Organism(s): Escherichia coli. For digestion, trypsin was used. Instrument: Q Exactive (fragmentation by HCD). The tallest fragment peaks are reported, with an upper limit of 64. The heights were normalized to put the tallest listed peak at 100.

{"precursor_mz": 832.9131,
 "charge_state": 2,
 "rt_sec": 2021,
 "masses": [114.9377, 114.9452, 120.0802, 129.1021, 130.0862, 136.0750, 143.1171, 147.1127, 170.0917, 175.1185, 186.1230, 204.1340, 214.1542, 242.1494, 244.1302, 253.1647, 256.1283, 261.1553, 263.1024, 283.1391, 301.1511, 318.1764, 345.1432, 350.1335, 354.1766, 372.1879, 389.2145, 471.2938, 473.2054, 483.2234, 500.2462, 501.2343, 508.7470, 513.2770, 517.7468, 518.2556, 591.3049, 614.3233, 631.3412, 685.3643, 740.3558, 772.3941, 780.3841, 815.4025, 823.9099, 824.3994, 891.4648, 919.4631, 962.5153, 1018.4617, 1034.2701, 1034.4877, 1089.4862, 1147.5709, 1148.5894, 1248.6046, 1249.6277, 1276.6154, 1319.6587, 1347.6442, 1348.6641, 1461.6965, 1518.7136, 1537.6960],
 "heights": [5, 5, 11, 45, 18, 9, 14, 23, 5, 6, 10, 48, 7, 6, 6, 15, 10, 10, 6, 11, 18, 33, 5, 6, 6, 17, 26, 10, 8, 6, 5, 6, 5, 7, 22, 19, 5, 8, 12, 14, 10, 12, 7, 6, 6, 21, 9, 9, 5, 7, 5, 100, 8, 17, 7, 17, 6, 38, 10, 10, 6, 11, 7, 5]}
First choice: LRGE(+57.02)TASFDIEANGK
Probability correct: 30%
Also possible: (+57.02)-LRGETASFDIEANGK (25%)
Positional isomers that this scan does not fully resolve.
Precursor neutral mass: 1663.812 Da
Annotated peaks, taking the likeliest candidate:
120.0802 imm(F)
129.1021 y1-H2O
130.0862 y1-NH3
147.1127 y1
186.1230 y2-H2O
204.1340 y2
253.1647 b2-NH3
263.1024 internal FD
301.1511 y3-NH3
318.1764 y3
350.1335 internal SFD
372.1879 y4-NH3
389.2145 y4
500.2462 y5-H2O
501.2343 y5-NH3
508.7470 b9-H2O^2
513.2770 b4
517.7468 b9^2
518.2556 y5
614.3233 b5
631.3412 y6
685.3643 b6
772.3941 b7
823.9099 precursor-H2O^2
824.3994 precursor-NH3^2
891.4648 a8
919.4631 b8
1034.4877 b9
1147.5709 b10
1276.6154 b11
1319.6587 a12
1347.6442 b12
1461.6965 b13
1518.7136 b14